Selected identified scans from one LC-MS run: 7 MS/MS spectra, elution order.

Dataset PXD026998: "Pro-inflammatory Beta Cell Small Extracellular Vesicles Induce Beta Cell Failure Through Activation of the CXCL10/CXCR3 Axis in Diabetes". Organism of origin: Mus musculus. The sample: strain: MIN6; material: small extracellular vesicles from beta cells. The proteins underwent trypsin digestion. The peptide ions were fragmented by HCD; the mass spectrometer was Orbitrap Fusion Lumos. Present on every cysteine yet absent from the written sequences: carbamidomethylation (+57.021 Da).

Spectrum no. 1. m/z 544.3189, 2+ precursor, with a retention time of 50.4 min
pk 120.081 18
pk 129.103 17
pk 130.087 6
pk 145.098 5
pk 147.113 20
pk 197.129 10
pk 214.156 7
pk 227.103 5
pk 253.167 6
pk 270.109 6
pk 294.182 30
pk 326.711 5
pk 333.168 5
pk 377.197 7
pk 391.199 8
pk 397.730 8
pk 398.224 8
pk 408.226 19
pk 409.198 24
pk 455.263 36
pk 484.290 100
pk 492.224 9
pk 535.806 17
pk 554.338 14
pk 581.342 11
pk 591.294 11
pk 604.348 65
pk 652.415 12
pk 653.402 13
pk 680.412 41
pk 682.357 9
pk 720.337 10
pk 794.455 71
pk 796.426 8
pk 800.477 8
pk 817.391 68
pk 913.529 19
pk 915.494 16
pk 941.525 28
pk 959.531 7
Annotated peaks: 147.113 -> y1 +K, 294.182 -> y2 +F, 408.226 -> y3 +N, 604.348 -> y5 +PV, 484.290 -> b4, 581.342 -> b5 +P, 680.412 -> b6 +V, 794.455 -> b7 +N, 397.730 -> b7²⁺, 941.525 -> b8 +F, 129.103 -> y1-H2O, 130.087 -> y1-NH3, 391.199 -> y3-NH3, 253.167 -> b2-NH3, 652.415 -> a6, 913.529 -> a8, 535.806 -> precursor-NH3²⁺, 197.129 -> int. PV, 120.081 -> imm(F)
Candidate: LRVDPVNFK (99%)
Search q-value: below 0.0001

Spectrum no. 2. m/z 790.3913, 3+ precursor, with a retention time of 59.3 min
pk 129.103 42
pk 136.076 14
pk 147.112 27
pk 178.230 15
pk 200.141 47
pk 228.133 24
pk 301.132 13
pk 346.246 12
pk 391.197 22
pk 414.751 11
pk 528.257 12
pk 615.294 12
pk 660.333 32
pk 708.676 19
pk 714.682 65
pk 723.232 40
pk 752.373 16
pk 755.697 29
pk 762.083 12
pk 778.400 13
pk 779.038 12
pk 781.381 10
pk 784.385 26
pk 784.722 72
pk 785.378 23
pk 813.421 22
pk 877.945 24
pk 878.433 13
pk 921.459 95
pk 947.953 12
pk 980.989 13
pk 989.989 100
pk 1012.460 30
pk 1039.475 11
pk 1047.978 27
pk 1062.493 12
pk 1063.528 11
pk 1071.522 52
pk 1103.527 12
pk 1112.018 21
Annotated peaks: 147.112 -> y1 +K, 346.246 -> y3 +AK, 813.421 -> y14²⁺, 877.945 -> y15²⁺ +E, 921.459 -> y16²⁺ +S, 989.989 -> y17²⁺ +H, 1071.522 -> y18²⁺ +Y, 714.682 -> y18³⁺, 752.373 -> y19³⁺ +L, 228.133 -> b2 +NL, 391.197 -> b3 +Y, 528.257 -> b4 +H, 615.294 -> b5 +S, 947.953 -> b16²⁺, 1012.460 -> b17²⁺ +E, 1047.978 -> b18²⁺ +A, 1112.018 -> b19²⁺ +K, 129.103 -> y1-H2O, 980.989 -> y17-H2O²⁺, 1062.493 -> y18-H2O²⁺, 781.381 -> b13-H2O²⁺, 1039.475 -> b18-NH3²⁺, 1103.527 -> b19-NH3²⁺, 200.141 -> a2, 784.385 -> precursor-H2O³⁺, 784.722 -> precursor-NH3³⁺, 301.132 -> int. YH, 136.076 -> imm(Y)
Candidate: NLYHSEAFSINFRDAEEAKK (90%)
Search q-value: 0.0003

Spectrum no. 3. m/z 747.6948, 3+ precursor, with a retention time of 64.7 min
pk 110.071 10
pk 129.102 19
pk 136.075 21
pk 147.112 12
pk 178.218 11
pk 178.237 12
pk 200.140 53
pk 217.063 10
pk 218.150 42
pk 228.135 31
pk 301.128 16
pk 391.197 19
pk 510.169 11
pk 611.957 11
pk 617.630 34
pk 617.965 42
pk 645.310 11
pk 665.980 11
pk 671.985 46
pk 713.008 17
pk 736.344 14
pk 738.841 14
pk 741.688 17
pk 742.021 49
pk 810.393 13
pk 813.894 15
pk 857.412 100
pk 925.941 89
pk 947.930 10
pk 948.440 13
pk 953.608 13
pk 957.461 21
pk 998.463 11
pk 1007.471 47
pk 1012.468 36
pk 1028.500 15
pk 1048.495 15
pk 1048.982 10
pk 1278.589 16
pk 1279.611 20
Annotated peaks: 147.112 -> y1 +K, 218.150 -> y2 +A, 1279.611 -> y11, 813.894 -> y14²⁺ +EAF, 857.412 -> y15²⁺ +S, 925.941 -> y16²⁺ +H, 617.630 -> y16³⁺, 1007.471 -> y17²⁺ +Y, 671.985 -> y17³⁺, 228.135 -> b2 +NL, 391.197 -> b3 +Y, 947.930 -> b16²⁺, 1012.468 -> b17²⁺ +E, 129.102 -> y1-H2O, 948.440 -> y8-NH3, 998.463 -> y17-H2O²⁺, 200.140 -> a2, 741.688 -> precursor-H2O³⁺, 742.021 -> precursor-NH3³⁺, 301.128 -> int. YH, 110.071 -> imm(H), 136.075 -> imm(Y), 617.965 -> y16³⁺+i
Candidate: NLYHSEAFSINFRDAEEAK (90%)
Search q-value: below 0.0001

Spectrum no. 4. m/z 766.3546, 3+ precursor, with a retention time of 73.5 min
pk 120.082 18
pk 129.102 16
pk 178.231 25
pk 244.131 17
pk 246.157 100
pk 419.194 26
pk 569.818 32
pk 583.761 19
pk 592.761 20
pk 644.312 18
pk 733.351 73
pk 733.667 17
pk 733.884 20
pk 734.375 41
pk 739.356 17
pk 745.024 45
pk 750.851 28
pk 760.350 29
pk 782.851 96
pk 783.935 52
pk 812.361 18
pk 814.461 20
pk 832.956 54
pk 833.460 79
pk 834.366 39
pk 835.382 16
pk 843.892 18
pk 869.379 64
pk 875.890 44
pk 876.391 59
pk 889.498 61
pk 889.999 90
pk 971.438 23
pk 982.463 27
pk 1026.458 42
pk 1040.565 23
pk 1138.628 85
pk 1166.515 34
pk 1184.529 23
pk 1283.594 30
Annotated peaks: 246.157 -> y2 +AR, 834.366 -> y7, 971.438 -> y8 +H, 419.194 -> b4, 782.851 -> b13²⁺, 875.890 -> b14²⁺ +W, 1026.458 -> b17²⁺ +GED, 129.102 -> a2, 745.024 -> precursor-CH4SO³⁺, 760.350 -> precursor-H2O³⁺, 120.082 -> imm(F), 876.391 -> b14²⁺+i
Candidate: VGFDKWPFM[+15.9949]TTHTWGEDAR (90%)
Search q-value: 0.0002

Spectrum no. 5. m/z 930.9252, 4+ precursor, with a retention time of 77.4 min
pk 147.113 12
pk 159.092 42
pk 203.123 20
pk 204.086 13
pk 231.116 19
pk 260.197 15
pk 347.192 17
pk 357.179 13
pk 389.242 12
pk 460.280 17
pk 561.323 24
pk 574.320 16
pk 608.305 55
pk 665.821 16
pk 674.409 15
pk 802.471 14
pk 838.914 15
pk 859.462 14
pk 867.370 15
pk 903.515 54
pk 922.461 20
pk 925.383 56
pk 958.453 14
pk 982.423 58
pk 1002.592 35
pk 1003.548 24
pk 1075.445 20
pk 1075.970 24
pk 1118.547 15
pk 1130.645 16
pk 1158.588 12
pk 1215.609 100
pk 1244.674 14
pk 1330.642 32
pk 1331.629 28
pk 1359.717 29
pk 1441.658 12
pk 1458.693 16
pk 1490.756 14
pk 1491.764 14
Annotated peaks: 147.113 -> y1 +K, 347.192 -> y3 +AE, 574.320 -> y5 +QV, 859.462 -> y7 +WV, 1118.547 -> y10 +DGS, 1215.609 -> y11 +P, 608.305 -> y11²⁺, 1330.642 -> y12 +D, 665.821 -> y12²⁺, 1458.693 -> y13 +Q, 231.116 -> b2 +MV, 982.423 -> b20²⁺, 1075.445 -> b21²⁺ +W, 1441.658 -> y13-NH3, 203.123 -> a2, 357.179 -> int. IQD, 159.092 -> imm(W)
Candidate: MVVGGAQAGDSGTYHCTAAEWIQDPDGSWVQVAEK (90%)
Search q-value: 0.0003
Probably co-isolated: AIGEMDNQVTQLTAELK (2+, m/z 930.98): 260.197 -> y2, 389.242 -> y3, 460.280 -> y4, 561.323 -> y5, 674.409 -> y6, 802.471 -> y7, 903.515 -> y8, 1130.645 -> y10, 1359.717 -> y12, 1490.756 -> y13

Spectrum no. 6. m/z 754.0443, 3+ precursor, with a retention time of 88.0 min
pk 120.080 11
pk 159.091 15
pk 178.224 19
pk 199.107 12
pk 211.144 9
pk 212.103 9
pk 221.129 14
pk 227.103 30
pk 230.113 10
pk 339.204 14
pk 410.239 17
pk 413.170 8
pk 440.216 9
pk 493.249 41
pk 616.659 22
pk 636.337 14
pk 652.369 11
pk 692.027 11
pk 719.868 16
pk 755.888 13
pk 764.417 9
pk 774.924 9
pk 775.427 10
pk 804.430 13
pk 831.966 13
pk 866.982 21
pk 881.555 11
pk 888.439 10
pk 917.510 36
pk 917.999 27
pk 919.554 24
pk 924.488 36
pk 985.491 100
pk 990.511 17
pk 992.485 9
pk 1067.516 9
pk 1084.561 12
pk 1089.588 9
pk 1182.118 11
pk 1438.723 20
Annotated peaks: 888.439 -> y7, 985.491 -> y8 +P, 493.249 -> y8²⁺, 1084.561 -> y9 +V, 1438.723 -> y12 +PAW, 719.868 -> y12²⁺, 924.488 -> y16²⁺, 692.027 -> y18³⁺ +PE, 413.170 -> b4, 339.204 -> int. PLQ, 636.337 -> int. PEPLQA, 120.080 -> imm(F), 159.091 -> imm(W)
Candidate: DAPEPLQAPAWVPSLFHNDR (90%)
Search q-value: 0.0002

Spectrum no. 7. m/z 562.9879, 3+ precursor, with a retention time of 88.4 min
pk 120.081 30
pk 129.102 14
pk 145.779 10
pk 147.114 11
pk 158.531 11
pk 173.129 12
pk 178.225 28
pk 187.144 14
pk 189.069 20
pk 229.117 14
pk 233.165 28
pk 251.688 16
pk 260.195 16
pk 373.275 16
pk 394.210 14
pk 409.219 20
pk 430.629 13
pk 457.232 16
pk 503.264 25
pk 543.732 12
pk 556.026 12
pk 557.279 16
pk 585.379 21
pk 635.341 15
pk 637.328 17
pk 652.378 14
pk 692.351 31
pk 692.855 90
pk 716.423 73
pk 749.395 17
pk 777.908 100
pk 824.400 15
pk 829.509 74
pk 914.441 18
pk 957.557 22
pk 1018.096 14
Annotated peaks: 147.114 -> y1 +K, 260.195 -> y2 +L, 373.275 -> y3 +I, 187.144 -> y3²⁺, 716.423 -> y6 +DEV, 829.509 -> y7 +L, 957.557 -> y9 +GA, 503.264 -> b4, 129.102 -> y1-H2O, 233.165 -> a2, 457.232 -> int. LDEV, 120.081 -> imm(F)
Candidate: IFQNLNGALDEVILK (99%)
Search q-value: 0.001